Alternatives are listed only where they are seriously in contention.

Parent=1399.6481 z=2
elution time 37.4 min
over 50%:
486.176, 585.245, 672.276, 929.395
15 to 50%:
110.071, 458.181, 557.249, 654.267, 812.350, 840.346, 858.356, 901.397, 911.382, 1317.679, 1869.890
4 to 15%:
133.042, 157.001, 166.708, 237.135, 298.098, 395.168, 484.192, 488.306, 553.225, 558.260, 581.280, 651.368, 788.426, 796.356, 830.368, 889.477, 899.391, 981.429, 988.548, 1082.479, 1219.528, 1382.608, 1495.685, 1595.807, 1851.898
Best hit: TSC(cam)HVSWAPPENDGGSQVTHYIVEK (prob. 90%)
Chemical formula: C121H180N34O41S
Calculated mass: 2797.2766 Da
Matched intensity: 81%
Cleavages seen: 11 of 24
Protein match: Titin (TTN, Q8WZ42)
Taxon: Homo sapiens
Neutral mass: 2797.282 Da
Order not shown by the fragments: T1-H4, P9-D13, G14-Q17, I22-K25
Annotated peaks: b5 585.245 | b4 486.176 | b8 929.395 | b6 672.276 | a4 458.181 | b8-18 911.382 | b7-18 840.346 | a5 557.249 | y17 1869.890 | b7 858.356 | b6-18 654.267 | H immonium 110.071 | y12 1317.679 | a8 901.397 | int. PPEND 553.225 | y4 488.306 | y6 788.426 | int. C(cam)H 298.098 | y5 651.368 | y17-18 1851.898 | y7 889.477 | C(cam) immonium 133.042 | int. HV 237.135 | y8 988.548

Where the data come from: Taxonomy: Homo sapiens. Conditions of this sample: clinical group: histologically normal; time: adult; material: heart; extract: basic reversed-phase peptide fractionation; method: basic reversed-phase fractionation, LTQ Orbitrap Velos; fraction: 02. The peptides come from proteins digested with trypsin. Fragmentation was done with HCD.